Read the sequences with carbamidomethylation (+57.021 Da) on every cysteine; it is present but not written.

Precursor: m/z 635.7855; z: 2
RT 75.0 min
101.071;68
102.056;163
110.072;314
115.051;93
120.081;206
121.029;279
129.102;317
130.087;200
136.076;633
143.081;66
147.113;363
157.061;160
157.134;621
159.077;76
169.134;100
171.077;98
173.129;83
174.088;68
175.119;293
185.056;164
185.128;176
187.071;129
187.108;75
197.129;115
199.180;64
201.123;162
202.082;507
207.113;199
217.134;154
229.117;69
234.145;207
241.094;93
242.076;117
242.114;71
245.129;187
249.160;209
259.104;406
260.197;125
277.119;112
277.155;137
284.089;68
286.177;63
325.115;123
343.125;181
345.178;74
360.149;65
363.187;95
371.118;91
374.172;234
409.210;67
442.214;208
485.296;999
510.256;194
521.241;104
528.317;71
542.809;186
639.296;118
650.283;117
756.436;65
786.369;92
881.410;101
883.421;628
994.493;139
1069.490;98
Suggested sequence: SNGEPFEFESK
Match probability: 99%
Formula: C56H79N13O21
Calculated mass: 1269.5513 Da
Explained intensity: 41%
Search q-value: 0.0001
Protein's organism: Caenorhabditis elegans
Matched peaks: 883.42 y7, 202.08 b2, 259.10 b3, 147.11 y1, 129.10 y1-H2O, 374.17 int EPF, 442.21 y7++, 234.15 y2, 120.08 immonium F, 130.09 y1-NH3, 510.26 y4, 185.06 b2-NH3, 102.06 immonium E, 639.30 y5, 650.28 int PFEFE, 242.08 b3-NH3, 521.24 int PFEF, 1069.49 y9, 363.19 y3, 241.09 b3-H2O, 786.37 y6, 371.12 b4-NH3, 345.18 y3-H2O, 174.09 a2

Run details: Organisms in this study: Caenorhabditis elegans and Homo sapiens. Peptides were produced with trypsin as the protease. Spectra were recorded on Q Exactive HF using HCD fragmentation.